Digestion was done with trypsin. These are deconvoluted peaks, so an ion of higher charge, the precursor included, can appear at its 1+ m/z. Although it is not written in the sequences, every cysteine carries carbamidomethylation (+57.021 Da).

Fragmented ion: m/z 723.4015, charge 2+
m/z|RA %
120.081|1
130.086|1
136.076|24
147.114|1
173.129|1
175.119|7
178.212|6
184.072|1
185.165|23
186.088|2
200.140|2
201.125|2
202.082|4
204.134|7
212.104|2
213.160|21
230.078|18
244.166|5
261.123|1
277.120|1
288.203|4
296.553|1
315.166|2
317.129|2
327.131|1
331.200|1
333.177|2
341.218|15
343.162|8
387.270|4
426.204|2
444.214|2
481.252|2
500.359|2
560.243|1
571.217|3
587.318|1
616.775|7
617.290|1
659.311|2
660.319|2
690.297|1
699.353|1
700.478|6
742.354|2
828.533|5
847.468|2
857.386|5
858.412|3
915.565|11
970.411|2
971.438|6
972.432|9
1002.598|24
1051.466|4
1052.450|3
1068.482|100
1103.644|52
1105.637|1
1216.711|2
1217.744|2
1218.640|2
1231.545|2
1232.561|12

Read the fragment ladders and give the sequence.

Neutral precursor mass: 1444.788 Da, from m/z 723.4015 at charge 2+.

y-ion ladder, read starting at the C-terminus, from H2O plus a proton (19.018):
y1 175.119: +156.101 = R
y2 288.203: +113.084 = L/I
y3 387.270: +99.067 = V
y4 500.359: +113.089 = L/I
y6 700.478: +200.119 = possibly L/I + S, or T + V (order not shown)
y7 828.533: +128.055 = Q
y8 915.565: +87.032 = S
y9 1002.598: +87.033 = S
y10 1103.644: +101.046 = T
From the final y ion to the full peptide (MH+): 342.15 = unidentified residues

b fragments, read from the N-terminus, starting with one proton (1.007):
b2 230.078: +229.071 = possibly D + N (order not shown)
b3 343.162: +113.084 = L/I
b4 444.214: +101.052 = T

What the steps support is [229.071 Da]LTSSQ[200.119 Da]LVLR; they leave the rest open. L = Leu or Ile.

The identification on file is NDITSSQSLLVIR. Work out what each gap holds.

Gap 229.071 -> ND (229.070)
Gap 200.119 -> SL (200.116)
Whole peptide: calculated 1444.789 Da, measured 1444.788.

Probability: 99%
Fragment assignments:
175.119  y1
288.203  y2
387.270  y3
500.359  y4
700.478  y6
828.533  y7
915.565  y8
1002.598  y9
1103.644  y10
230.078  b2
343.162  b3
444.214  b4
426.204  b4-H2O
202.082  a2
315.166  a3